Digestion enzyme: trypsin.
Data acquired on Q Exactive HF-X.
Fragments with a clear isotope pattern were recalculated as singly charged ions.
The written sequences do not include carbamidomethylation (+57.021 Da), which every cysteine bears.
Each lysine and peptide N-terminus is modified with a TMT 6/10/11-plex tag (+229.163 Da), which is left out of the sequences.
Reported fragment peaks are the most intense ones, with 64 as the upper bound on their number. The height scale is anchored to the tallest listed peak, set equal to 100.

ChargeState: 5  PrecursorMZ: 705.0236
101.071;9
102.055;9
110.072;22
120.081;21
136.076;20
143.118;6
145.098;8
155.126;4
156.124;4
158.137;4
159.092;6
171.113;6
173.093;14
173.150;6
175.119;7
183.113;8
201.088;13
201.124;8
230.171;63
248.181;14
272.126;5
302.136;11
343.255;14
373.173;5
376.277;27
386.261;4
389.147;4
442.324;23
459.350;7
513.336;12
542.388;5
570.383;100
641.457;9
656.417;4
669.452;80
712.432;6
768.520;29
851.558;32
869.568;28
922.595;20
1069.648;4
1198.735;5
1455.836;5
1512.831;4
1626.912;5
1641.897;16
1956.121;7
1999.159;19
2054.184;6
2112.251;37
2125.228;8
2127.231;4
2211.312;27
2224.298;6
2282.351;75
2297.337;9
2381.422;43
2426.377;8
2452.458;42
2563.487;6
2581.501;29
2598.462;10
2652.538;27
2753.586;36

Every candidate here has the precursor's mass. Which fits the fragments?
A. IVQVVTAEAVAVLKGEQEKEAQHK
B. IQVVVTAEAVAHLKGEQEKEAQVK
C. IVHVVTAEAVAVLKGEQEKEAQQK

A fits best.

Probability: 99%
Identified fragments: {"570.383": "b(3)", "669.452": "b(4)", "2282.351": "y(14)", "230.171": "whole tag", "2381.422": "y(15)", "2452.458": "y(16)", "2112.251": "y(12)", "2753.586": "y(19)", "851.558": "b(6)-H2O", "2581.501": "y(17)", "768.520": "b(5)", "869.568": "b(6)", "376.277": "y(1)", "2211.312": "y(13)", "2652.538": "y(18)", "442.324": "b(2)", "110.072": "immonium H", "922.595": "b(7)-H2O", "1999.159": "y(11)", "1641.897": "y(10)", "173.093": "internal TA", "343.255": "b(1)", "201.088": "internal AE", "513.336": "y(2)", "302.136": "internal TAE", "102.055": "immonium E", "101.071": "immonium Q", "641.457": "a(4)", "183.113": "internal VT-H2O", "145.098": "internal TA-CO", "201.124": "internal VT", "171.113": "internal AV", "712.432": "y(4)", "143.118": "internal AV-CO", "2563.487": "y(17)-H2O", "1198.735": "y(6)", "272.126": "internal AEA", "542.388": "a(3)", "373.173": "internal TAEA", "1455.836": "y(8)", "1069.648": "b(8)"}